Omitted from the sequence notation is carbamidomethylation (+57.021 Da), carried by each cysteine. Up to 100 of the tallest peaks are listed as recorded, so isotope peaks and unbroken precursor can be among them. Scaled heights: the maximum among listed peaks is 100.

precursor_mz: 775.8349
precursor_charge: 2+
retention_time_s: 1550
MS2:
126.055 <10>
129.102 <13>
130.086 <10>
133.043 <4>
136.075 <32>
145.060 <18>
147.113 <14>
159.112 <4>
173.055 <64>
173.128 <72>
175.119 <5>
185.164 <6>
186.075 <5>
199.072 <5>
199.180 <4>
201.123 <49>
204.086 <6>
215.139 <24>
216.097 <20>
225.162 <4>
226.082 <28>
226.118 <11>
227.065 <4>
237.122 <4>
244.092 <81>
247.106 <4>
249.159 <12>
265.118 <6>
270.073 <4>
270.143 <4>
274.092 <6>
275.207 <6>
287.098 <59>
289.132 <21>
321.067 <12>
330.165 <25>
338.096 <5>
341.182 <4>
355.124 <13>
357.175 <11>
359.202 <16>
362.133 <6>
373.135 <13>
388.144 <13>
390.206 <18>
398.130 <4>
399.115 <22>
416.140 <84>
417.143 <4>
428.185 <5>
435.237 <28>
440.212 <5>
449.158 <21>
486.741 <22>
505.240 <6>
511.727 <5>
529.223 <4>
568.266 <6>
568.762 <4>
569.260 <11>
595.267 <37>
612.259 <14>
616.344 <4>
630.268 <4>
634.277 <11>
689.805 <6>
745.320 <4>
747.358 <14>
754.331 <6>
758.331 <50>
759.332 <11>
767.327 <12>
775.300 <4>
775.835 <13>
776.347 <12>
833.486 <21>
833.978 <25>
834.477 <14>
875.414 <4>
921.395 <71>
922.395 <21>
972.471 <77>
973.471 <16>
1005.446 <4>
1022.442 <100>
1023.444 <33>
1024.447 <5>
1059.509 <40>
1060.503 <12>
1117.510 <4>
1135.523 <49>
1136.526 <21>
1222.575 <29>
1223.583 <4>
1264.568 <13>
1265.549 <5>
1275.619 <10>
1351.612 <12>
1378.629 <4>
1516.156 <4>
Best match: (carb)-ENELTYYCCKK
Estimated probability: 99%
Elemental formula: C65H99N17O23S2 | Calculated mass: 1549.6541 Da | Share of listed intensity explained: 60% | From protein: CD59 glycoprotein (CD59, P13987) | Location: 81-91 | Protein's organism: Homo sapiens
What each peak is:
147.11: y1
275.21: y2
435.24: y3
595.27: y4
758.33: y5
921.40: y6
1022.44: y7
511.73: y7^2
1135.52: y8
568.27: y8^2
1264.57: y9
689.81: y10^2
173.06: b1
287.10: b2
416.14: b3
529.22: b4
630.27: b5
129.10: y1-H2O
130.09: y1-NH3
1117.51: y8-H2O
270.07: b2-NH3
398.13: b3-H2O
399.12: b3-NH3
612.26: b5-H2O
145.06: a1
388.14: a3
767.33: p-NH3^2
775.84: p^2
215.14: internal-LT
216.10: internal-NE-CO
226.08: internal-NE-H2O
237.12: internal-TY-CO
244.09: internal-NE
247.11: internal-TY-H2O
265.12: internal-TY
289.13: internal-CK
321.07: internal-CC
357.18: internal-NEL
133.04: Imm-C(cam)
136.08: Imm-Y
417.14: b3 M+1
759.33: y5 M+1
922.40: y6 M+1
1023.44: y7 M+1
1024.45: y7 M+2
1136.53: y8 M+1

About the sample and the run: Organism of origin: Homo sapiens. Fragmentation was done with HCD.